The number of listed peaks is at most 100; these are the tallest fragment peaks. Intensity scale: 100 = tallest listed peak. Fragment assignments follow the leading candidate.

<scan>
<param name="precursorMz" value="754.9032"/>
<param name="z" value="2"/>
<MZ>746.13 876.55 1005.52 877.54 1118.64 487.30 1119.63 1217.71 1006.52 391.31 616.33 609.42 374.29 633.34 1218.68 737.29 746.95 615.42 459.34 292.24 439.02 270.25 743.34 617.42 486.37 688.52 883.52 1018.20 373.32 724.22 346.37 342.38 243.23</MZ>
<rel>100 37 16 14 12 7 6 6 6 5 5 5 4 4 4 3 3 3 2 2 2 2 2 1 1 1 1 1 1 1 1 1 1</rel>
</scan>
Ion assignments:
p-H2O++ 746.13
y8 876.55
y9 1005.52
y8 13C 877.54
y10 1118.64
b4-NH3 487.30
y10 13C 1119.63
y11 1217.71
y9 13C 1006.52
b3 391.31
b5-NH3 616.33
y5 609.42
b3-NH3 374.29
b5 633.34
y11 13C 1218.68
b5-H2O 615.42
b2 292.24
b5-NH3 13C 617.42
b4-H2O 486.37
b8-NH3 883.52
First choice: QYVIEPAVFESVK, 90%
Modifications: none
Calculated mass: 1507.7922 Da
Mass error: -0.3 ppm
Order taken from the database: Q1-Y2, P6-V8, F9-K13

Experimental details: Species in the dataset: Bathymodiolus thermophilus and Bathymodiolus azoricus. Sample conditions: material: gill tissue. The digestion used trypsin. Low-resolution MS/MS; allow 0.5 m/z on fragment masses.